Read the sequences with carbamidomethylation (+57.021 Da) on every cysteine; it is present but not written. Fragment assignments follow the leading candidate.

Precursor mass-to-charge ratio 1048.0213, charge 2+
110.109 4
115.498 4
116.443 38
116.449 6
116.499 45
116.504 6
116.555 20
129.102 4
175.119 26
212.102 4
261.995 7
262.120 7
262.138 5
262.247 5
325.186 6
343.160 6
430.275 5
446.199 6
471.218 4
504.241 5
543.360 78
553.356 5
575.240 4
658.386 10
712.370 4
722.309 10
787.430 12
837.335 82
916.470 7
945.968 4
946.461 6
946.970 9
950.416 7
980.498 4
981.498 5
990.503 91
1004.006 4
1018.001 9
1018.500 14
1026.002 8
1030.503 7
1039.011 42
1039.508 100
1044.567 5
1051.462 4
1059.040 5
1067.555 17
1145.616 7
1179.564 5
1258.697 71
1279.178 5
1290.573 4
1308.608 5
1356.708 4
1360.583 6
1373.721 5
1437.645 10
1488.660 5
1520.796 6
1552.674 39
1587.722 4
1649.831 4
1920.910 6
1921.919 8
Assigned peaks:
175.119 → y(1)
430.275 → y(4)
543.360 → y(5)
658.386 → y(6)
787.430 → y(7)
916.470 → y(8)
1044.567 → y(9)
1145.616 → y(10)
1258.697 → y(11)
1373.721 → y(12)
1520.796 → y(13)
1649.831 → y(14)
990.503 → y(17)++
446.199 → b(4)
575.240 → b(5)
722.309 → b(6)
837.335 → b(7)
950.416 → b(8)
1051.462 → b(9)
1179.564 → b(10)
1308.608 → b(11)
1437.645 → b(12)
1552.674 → b(13)
1920.910 → b(17)
1356.708 → y(12)-NH3
981.498 → y(17)-H2O++
1039.011 → parent-H2O++
1039.508 → parent-NH3++
1921.919 → b(17) M+1
Putative peptide: DSSREFDLTKEEDLAALR
Match confidence: 99%
Formula: C88H143N25O34; Error: +2.4 ppm; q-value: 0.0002; From protein: Dynamin-like GTPase OPA1, mitochondrial (OPA1, O60313); Species: Homo sapiens; Neutral mass: 2094.028 Da; Residues whose order the peaks leave open: S2-R4, A15-L17

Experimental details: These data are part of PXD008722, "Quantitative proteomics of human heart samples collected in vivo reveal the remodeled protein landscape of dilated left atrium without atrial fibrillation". The sample was sourced from Homo sapiens. Proteins were subjected to digestion with trypsin. Which instrument and fragmentation? Q Exactive and HCD.